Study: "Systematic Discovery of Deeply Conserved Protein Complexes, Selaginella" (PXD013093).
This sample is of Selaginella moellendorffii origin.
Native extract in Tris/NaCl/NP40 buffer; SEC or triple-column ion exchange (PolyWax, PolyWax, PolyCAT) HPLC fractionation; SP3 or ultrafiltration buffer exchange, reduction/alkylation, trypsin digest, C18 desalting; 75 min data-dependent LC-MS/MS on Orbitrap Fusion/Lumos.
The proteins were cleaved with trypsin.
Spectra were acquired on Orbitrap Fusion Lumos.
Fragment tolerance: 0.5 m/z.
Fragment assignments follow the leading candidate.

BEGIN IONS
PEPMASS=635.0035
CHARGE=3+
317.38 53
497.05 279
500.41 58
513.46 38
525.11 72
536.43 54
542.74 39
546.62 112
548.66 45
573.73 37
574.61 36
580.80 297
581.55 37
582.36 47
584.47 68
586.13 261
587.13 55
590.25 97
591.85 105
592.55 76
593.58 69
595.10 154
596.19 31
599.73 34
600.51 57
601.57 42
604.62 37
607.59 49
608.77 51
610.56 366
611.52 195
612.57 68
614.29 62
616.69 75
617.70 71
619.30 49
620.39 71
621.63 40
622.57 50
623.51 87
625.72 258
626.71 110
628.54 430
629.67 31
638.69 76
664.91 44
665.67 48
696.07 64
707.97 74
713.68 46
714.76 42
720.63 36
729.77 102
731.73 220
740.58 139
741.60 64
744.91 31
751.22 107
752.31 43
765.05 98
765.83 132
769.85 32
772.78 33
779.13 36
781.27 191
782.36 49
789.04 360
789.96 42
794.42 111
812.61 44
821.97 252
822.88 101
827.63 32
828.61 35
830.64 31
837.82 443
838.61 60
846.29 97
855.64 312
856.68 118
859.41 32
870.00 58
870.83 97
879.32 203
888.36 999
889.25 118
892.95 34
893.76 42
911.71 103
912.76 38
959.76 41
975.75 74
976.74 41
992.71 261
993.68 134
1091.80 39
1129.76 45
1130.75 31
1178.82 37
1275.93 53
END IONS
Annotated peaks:
y3 +GLK	317.38
y6 +FFE	740.58
y7 +D	855.64
y8 +H	992.71
y8++	497.05
y9 +V	1091.80
y9++	546.62
y10 +S	1178.82
y10++	590.25
y11 +P	1275.93
y12++ +D	696.07
y13++ +A	731.73
y14++ +V	781.27
y15++ +L	837.82
y16++ +T	888.36
b5	513.46
b6 +D	628.54
b8 +PS	812.61
b9 +V	911.71
b13++	729.77
b6-H2O	610.56
b16++ or y16-H2O++	879.32
b6 isotope	629.67
y6 isotope	741.60
y7 isotope	856.68
b9 isotope	912.76
y8 isotope	993.68
Candidates:
1) KTLVADPSVHDFFEGLK (prob. 99%)
Monoisotopic mass: 1901.9887 Da
Backbone bonds with an ion: 13 of 16
Stretches of unproven order: G15-K17